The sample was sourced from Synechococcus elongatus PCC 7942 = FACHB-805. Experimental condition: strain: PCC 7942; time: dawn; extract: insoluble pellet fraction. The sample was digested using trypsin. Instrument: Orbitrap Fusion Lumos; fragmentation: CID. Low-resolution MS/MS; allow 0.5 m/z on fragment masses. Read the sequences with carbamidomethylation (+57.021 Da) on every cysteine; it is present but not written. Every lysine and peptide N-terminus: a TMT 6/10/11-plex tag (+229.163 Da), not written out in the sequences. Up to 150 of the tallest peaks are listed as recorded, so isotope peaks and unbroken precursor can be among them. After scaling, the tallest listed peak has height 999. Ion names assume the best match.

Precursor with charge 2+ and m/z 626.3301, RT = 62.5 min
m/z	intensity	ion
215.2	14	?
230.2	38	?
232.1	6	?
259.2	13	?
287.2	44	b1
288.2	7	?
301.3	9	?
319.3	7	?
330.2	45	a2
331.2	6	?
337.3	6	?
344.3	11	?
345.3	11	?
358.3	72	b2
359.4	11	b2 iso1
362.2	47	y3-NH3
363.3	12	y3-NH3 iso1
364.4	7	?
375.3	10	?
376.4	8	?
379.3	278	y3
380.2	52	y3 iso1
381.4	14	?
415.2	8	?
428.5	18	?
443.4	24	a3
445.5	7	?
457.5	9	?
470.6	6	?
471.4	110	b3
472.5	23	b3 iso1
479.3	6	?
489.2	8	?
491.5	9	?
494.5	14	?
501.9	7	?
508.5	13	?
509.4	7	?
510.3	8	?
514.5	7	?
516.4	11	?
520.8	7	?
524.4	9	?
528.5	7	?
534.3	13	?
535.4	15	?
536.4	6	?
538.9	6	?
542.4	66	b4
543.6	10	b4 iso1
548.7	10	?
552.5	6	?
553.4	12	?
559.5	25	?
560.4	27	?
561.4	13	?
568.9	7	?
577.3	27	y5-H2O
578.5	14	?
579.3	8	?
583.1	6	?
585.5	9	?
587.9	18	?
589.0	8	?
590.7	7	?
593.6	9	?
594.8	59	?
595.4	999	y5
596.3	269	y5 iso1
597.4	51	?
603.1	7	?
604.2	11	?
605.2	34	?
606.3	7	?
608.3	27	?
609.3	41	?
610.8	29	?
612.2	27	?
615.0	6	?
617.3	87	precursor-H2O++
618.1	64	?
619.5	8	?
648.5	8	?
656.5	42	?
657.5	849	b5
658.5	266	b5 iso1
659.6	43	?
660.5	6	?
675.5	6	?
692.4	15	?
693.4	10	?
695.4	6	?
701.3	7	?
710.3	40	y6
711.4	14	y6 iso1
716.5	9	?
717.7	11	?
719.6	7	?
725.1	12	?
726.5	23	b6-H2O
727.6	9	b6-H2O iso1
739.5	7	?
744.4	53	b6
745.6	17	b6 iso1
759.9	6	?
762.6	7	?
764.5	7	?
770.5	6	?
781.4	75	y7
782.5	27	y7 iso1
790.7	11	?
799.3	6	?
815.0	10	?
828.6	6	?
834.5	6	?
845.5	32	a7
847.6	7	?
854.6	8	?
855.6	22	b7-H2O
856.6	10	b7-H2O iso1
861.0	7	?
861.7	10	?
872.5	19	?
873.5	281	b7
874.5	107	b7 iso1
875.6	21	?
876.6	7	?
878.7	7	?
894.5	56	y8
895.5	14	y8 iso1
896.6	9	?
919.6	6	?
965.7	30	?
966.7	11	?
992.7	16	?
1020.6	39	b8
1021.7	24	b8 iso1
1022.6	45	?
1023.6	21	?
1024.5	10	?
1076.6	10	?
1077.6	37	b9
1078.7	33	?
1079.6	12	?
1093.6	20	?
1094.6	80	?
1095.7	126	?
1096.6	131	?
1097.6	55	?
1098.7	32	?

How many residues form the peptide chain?
10 residues in total.

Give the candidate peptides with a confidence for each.
GAIADSEFGR - very high